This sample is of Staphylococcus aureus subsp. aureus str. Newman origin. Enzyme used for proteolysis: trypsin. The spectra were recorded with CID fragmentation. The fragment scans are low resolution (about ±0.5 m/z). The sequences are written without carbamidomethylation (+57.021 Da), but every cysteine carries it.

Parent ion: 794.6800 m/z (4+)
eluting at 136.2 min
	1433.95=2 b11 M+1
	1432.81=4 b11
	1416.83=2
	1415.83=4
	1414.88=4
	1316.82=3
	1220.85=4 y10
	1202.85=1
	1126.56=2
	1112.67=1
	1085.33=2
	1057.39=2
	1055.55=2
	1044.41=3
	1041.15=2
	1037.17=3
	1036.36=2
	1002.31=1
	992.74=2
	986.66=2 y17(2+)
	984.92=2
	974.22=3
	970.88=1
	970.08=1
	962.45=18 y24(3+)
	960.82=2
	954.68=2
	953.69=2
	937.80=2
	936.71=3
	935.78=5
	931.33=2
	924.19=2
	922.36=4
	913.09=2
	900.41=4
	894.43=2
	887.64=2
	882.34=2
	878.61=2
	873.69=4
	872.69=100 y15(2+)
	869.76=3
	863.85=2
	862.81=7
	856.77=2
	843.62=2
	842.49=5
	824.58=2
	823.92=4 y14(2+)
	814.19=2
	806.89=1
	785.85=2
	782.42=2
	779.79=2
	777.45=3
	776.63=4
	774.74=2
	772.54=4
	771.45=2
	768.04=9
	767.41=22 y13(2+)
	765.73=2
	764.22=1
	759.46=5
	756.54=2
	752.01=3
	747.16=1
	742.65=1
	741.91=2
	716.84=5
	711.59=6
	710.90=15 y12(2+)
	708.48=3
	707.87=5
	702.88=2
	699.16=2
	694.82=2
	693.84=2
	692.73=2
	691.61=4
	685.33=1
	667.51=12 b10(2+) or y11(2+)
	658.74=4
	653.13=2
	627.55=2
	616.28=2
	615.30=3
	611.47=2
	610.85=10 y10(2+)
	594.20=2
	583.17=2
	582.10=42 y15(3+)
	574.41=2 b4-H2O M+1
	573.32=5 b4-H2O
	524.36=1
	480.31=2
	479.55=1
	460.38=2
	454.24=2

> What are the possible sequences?
QYWLSQFK(+8.01)DEVPILSLPTDYVR(+10.01)PNIK(+8.01) (0.99)